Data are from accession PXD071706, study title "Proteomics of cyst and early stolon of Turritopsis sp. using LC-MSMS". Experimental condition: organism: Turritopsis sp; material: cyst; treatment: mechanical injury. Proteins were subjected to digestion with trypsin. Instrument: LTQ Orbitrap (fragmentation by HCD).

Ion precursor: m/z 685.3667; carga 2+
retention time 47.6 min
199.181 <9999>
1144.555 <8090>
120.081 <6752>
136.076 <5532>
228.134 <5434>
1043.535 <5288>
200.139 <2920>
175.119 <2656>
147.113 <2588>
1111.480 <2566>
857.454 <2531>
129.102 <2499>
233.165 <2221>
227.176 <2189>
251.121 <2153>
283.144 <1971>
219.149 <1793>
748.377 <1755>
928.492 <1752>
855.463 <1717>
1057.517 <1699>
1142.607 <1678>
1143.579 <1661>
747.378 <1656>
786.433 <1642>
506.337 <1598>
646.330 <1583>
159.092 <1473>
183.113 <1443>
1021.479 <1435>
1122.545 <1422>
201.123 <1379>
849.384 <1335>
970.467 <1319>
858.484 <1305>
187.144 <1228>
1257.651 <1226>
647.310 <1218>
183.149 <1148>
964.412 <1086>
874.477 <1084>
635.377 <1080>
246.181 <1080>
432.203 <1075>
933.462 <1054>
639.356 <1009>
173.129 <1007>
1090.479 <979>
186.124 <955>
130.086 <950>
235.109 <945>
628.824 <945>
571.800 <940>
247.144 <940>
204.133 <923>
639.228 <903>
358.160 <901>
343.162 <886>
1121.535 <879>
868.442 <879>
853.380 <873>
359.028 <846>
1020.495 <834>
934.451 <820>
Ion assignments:
- y1, 175.12
- y5, 639.36
- y6, 786.43
- y7, 857.45
- y8, 928.49
- y9, 1043.54
- y10, 1142.61
- y10++, 571.80
- y11++, 628.82
- b2, 228.13
- b8, 868.44
- a2, 200.14
- imm. F, 120.08
Proposed peptides:
1. INVDAAFHDLVR - 99%
Calculated mass: 1368.7150 Da; Precursor error: +2.8 ppm; Share of listed intensity explained: 28%; Bond coverage: 9 of 11; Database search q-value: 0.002; Neutral mass: 1368.719 Da